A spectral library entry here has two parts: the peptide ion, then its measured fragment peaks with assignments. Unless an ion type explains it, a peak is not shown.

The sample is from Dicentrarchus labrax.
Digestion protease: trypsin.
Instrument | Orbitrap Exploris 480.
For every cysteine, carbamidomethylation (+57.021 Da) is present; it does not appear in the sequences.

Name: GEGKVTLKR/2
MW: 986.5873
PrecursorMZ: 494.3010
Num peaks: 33
158.093 3 y1-NH3
159.077 24 a2
175.119 56 y1
187.072 21 b2
244.094 3 b3
285.194 4 int(GKV)
286.190 3 y2-NH3
297.156 3 int(EGK-H2O)
303.215 7 y2
315.170 2 int(EGK)
354.177 12 b4-H2O
364.247 4 y6-NH3^2+
372.187 5 b4
372.759 11 y6^2+
392.263 3 y7-H2O^2+
392.760 2 y7-NH3^2+
398.242 2 b8-H2O^2+
401.269 69 y7^2+
416.300 10 y3
453.246 6 b5-H2O
456.784 10 y8-H2O^2+
465.793 6 y8^2+
471.257 18 b5
485.297 8 prec-H2O^2+
485.796 8 prec-H2O^2+ iso1
500.323 3 y4-NH3
517.346 74 y4
572.304 2 b6
599.392 4 y5-NH3
616.415 100 y5
685.391 4 b7
784.508 3 y7-NH3
801.532 41 y7
Confidence in the match: 99%

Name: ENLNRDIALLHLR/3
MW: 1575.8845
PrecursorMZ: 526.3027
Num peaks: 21
158.092 14 y1-NH3
175.119 100 y1
213.135 37 y3^2+
226.082 15 b2-H2O
269.677 23 y4^2+
288.202 33 y2
305.160 25 b5-H2O^2+
425.262 87 y3
453.208 20 b4-H2O
538.346 96 y4
610.865 30 y10^2+
651.429 57 y5
667.408 47 y11^2+
722.467 42 y6
724.330 26 b6-H2O
742.351 30 b6
837.422 23 b7-H2O
908.460 29 b8-H2O
909.447 22 b8-NH3
926.467 38 b8
1039.544 25 b9
Confidence in the match: 99%

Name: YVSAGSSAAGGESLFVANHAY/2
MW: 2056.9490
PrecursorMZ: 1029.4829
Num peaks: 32
136.076 100 Y immonium
216.098 10 int(SAG)
235.144 77 a2
263.139 41 b2
303.130 11 int(SAGS)
323.146 16 int(ANH)
332.160 22 b3-H2O
350.170 18 b3
390.177 25 y3
403.199 13 b4-H2O
478.229 8 b5
504.220 20 y4
547.251 8 b6-H2O
558.226 7 y5-NH3
575.257 46 y5
674.327 28 y6
705.320 10 b8-H2O
776.355 7 b9-H2O
821.397 29 y7
934.478 10 y8
1021.512 22 y9
1150.545 8 y10
1207.577 20 y11
1247.573 10 y12-NH3
1264.596 70 y12
1318.617 9 y13-NH3
1335.633 52 y13
1406.670 26 y14
1493.700 22 y15
1580.738 12 y16
1637.760 25 y17
1795.828 15 y19
Confidence in the match: 99%